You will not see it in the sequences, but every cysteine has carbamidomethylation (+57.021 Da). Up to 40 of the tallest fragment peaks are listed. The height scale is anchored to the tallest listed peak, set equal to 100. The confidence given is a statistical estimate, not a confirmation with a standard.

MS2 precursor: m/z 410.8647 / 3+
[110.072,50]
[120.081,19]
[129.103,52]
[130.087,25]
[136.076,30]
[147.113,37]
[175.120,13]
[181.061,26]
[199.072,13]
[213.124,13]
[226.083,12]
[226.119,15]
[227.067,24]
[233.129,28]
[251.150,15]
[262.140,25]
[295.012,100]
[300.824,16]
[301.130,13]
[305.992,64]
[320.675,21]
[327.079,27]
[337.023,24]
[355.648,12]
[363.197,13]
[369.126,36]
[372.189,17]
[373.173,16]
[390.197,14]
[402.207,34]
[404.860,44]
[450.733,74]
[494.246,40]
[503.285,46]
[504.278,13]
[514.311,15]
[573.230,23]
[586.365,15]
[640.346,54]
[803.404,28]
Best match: QDSPYHLQDK
Reliability: very high, 99%
Chemical formula: C53H79N15O19
Calculated monoisotopic mass: 1229.5677 Da
Precursor mass error: +3.7 ppm
Explained intensity: 63%
Bonds covered: 8 of 9
Species: Homo sapiens
Neutral mass: 1229.572 Da
Interpreted peaks:
450.733 → y7^2
640.346 → y5
129.103 → y1-18
110.072 → imm H
503.285 → y4
404.860 → parent-18^3
494.246 → y8^2
147.113 → y1
402.207 → y6^2
136.076 → imm Y
803.404 → y6
130.087 → y1-17
262.140 → y2
227.067 → b2-17
573.230 → b5-18
320.675 → y5^2
372.189 → y3-18
300.824 → y7^3
373.173 → y3-17
251.150 → internal HL
390.197 → y3
301.130 → internal YH
355.648 → b6-18^2
226.083 → b2-18

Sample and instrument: Source organism: Homo sapiens. Peptides were produced with trypsin as the protease. Fragmentation used: HCD.